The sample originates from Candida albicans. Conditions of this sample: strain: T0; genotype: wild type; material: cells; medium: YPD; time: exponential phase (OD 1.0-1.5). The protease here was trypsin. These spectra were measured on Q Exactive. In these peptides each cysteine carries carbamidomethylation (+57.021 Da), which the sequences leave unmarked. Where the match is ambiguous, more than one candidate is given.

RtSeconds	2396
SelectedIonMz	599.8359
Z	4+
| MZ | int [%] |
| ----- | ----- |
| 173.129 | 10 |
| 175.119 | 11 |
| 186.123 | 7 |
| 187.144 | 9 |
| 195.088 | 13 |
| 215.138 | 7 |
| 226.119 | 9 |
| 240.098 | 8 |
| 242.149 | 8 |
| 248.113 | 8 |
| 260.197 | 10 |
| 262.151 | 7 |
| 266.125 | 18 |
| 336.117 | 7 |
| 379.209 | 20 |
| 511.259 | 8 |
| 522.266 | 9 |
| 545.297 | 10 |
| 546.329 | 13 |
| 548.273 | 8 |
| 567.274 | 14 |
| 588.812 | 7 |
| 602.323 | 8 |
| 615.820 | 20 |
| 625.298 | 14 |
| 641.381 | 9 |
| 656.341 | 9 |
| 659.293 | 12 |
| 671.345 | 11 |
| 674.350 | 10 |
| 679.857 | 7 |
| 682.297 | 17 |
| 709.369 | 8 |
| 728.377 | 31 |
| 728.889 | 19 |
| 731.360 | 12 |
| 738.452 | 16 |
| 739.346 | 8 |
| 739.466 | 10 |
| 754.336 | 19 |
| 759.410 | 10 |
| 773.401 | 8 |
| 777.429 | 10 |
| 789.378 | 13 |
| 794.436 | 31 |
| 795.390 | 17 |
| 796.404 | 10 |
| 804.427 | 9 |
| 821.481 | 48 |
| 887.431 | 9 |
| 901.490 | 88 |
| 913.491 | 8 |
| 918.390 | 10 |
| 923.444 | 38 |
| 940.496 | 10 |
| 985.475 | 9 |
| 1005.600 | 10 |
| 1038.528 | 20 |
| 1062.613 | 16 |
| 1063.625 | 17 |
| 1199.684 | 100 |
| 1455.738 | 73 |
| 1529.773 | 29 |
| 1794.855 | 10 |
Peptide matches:
  GATIKPAVLQIEHHPYLQQPR (confidence 90%)
Modified residues: none
Elemental formula: C109H174N32O29
Monoisotopic mass: 2395.3124 Da
Error: +0.9 ppm
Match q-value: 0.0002
Species: Candida albicans
Measured neutral mass: 2395.314 Da
Order not fixed by the main ion series: G1-V8, I11-H14, L17-P20
Ion assignments: y1 at 175.119, y5 at 641.381, y6 at 804.427, y7 at 901.490, y11^2 at 709.369, y12^2 at 773.401, b8 at 738.452, y4-17 at 511.259
Further peaks fit a co-eluting peptide: HGAIPLSTYLK (2+), giving b2 at 195.088, y2 at 260.197, b3 at 266.125, b4 at 379.209, b8 at 777.429, y7 at 821.481, y9 at 1005.600, y10 at 1062.613